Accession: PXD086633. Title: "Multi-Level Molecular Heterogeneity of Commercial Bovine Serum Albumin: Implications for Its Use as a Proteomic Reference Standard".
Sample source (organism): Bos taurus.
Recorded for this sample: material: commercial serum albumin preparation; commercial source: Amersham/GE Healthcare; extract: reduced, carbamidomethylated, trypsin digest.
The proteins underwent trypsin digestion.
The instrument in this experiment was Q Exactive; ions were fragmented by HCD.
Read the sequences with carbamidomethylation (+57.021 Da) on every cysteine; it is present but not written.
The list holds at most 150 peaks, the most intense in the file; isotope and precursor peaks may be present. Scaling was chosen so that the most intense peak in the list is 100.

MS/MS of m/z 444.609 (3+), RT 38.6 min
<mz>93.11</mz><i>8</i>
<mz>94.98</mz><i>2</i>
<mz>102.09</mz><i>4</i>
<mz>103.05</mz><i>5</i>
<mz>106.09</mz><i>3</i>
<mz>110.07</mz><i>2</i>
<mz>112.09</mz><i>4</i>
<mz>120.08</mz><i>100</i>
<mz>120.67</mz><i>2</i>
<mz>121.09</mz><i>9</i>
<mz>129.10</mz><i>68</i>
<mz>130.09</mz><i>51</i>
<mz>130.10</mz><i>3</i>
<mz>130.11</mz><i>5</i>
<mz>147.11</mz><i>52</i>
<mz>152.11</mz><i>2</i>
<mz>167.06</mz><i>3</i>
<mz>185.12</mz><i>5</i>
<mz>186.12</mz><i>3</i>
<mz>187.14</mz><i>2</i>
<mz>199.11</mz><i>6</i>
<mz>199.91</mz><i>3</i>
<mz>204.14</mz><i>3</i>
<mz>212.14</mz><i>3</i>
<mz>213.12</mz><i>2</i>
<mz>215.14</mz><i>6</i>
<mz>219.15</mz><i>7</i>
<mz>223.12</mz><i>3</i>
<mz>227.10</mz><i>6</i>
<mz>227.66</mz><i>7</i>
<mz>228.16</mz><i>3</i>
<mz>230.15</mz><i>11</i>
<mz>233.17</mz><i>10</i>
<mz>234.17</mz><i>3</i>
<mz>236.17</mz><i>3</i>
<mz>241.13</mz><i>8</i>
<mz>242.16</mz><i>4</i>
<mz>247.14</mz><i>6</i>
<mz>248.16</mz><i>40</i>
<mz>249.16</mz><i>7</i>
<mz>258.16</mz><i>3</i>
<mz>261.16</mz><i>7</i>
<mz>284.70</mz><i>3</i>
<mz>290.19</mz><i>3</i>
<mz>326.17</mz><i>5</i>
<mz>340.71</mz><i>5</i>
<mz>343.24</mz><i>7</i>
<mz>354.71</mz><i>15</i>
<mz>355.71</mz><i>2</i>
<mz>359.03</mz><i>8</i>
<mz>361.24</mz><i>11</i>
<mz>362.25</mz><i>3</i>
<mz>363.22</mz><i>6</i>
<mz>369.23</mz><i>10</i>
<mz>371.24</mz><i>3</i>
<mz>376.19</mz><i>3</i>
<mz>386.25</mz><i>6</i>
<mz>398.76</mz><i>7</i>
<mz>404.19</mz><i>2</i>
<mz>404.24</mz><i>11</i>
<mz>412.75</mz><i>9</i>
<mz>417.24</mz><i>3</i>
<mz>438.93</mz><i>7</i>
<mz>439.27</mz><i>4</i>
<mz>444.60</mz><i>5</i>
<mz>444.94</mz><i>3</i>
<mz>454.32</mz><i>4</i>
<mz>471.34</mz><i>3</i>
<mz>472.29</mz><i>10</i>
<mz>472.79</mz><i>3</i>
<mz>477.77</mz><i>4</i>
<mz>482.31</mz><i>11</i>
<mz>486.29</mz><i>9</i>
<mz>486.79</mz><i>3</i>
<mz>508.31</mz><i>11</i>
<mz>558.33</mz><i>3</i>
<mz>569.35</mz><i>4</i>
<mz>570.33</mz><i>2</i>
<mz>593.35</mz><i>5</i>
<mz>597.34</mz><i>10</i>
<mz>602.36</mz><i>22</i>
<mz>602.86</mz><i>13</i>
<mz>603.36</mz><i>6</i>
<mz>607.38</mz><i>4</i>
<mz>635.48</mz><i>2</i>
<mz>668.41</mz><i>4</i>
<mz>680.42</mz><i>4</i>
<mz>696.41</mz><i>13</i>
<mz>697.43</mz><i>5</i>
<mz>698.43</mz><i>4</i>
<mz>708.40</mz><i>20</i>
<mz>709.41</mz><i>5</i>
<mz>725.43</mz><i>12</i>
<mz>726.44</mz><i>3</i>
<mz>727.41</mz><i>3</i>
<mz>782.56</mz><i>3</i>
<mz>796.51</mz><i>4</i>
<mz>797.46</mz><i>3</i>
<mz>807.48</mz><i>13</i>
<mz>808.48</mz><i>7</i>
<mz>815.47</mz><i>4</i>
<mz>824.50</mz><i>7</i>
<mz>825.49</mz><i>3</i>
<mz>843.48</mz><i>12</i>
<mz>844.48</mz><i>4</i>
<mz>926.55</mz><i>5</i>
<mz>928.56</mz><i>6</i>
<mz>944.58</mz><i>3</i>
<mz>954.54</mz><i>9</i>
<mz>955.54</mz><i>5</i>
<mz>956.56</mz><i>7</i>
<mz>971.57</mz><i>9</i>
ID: KTRIPEVFLTK
Conf.: 0.99
Lower-ranked matches: none
PTMs: none
Chemical formula: C62H106N16O16
Calculated mass: 1330.7973 Da
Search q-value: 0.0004
Neutral mass: 1330.805 Da
What each peak is: 112.09 imm(R-NH3), 120.08 imm(F), 121.09 imm(F) isotope, 129.10 y_1-H2O, 130.09 y_1-NH3, 130.11 y_1-H2O isotope, 147.11 y_1, 185.12 b_3-NH3++, 187.14 internal LT-CO, 199.11 internal PE-CO, 212.14 b_2-H2O, 213.12 b_2-NH3, 215.14 internal LT, 219.15 internal VF-CO, 227.10 internal PE, 230.15 b_2, 233.17 internal FL-CO, 234.17 internal FL-CO isotope, 247.14 internal VF, 248.16 y_2, 249.16 y_2 isotope, 258.16 internal TR, 261.16 internal FL, 290.19 b_5-NH3++, 326.17 internal PEV, 354.71 b_6-NH3++, 361.24 y_3, 363.22 b_6++, 369.23 b_3-NH3, 371.24 internal TRI, 386.25 b_3, 404.24 b_7-NH3++, 412.75 b_7++, 417.24 y_7++, 438.93 precursor-NH3+++, 439.27 precursor-NH3+++ isotope, 477.77 b_8-NH3++, 482.31 b_4-NH3, 486.29 b_8++, 486.79 b_8++ isotope, 508.31 y_4, 593.35 b_10++, 602.36 y_10++, 602.86 y_10++ isotope, 607.38 y_5, 697.43 a_6, 698.43 a_6 isotope, 708.40 b_6-NH3, 709.41 b_6-NH3 isotope, 725.43 b_6, 726.44 b_6 isotope, 796.51 a_7, 807.48 b_7-NH3, 808.48 b_7-NH3 isotope, 815.47 y_7-H2O, 824.50 b_7, 954.54 b_8-NH3, 955.54 b_8-NH3 isotope, 971.57 b_8